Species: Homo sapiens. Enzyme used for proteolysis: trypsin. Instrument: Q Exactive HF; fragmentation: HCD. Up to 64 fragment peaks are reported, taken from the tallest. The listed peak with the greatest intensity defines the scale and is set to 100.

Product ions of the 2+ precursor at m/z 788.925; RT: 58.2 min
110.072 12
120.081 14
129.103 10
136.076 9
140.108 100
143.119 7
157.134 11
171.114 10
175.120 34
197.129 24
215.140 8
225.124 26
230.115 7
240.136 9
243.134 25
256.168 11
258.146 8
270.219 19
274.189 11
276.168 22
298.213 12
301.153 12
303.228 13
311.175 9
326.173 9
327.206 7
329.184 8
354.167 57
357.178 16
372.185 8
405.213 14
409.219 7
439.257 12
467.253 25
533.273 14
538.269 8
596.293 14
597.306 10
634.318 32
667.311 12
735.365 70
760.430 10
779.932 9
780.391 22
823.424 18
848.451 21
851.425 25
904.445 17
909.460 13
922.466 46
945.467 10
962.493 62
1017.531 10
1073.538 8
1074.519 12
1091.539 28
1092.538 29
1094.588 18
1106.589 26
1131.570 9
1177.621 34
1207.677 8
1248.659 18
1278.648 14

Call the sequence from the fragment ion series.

At charge 2+, a precursor m/z of 788.925 gives a neutral mass of 1575.835 Da.

Reading the y ions from the C-terminus, with water plus a proton (19.018) as the start:
y1 175.120: +156.102 = R
y3 409.219: +234.099 = a gap (could be A + Y, or F + S, or H + P, in either order)
y4 538.269: +129.050 = E
y5 667.311: +129.042 = E
y6 780.391: +113.080 = L/I
y7 851.425: +71.034 = A
y8 922.466: +71.041 = A
y? 1106.589: +184.123 = a gap (could be A + L/I, in either order)
y? 1177.621: +71.032 = A
y? 1248.659: +71.038 = A
From the final y ion to the full peptide (MH+): 328.18 = a gap, left open

b ions in order from the N-terminus, measured from a proton (1.007):
b2 171.114: +170.107 = a gap (could be A + V, or G + L/I, in either order)
b3 258.146: +87.032 = S
b4 329.184: +71.038 = A

Reading, N- to C-terminus: <170.107>SAAA<184.123>AALEE<234.099>R (unresolved stretches are given as masses). L stands for leucine or isoleucine, which have the same mass.

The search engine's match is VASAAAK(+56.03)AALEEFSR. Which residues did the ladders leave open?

Gap 170.107 -> VA (170.106)
Gap 184.123 -> K(+56.03) (184.121)
Gap 234.099 -> FS (234.100)
The peptide's calculated mass is 1575.826 Da.

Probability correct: 90%
Fragment ions:
* 175.120 = y1
* 409.219 = y3
* 538.269 = y4
* 667.311 = y5
* 780.391 = y6
* 851.425 = y7
* 922.466 = y8
* 1106.589 = y9
* 1177.621 = y10
* 1248.659 = y11
* 171.114 = b2
* 258.146 = b3
* 329.184 = b4
* 904.445 = y8-18
* 240.136 = b3-18
* 311.175 = b4-18
* 143.119 = a2
* 230.115 = int(ASA)
* 256.168 = int(AAL)
* 301.153 = int(ASAA)
* 327.206 = int(AAK(+56.03))
* 120.081 = Imm-F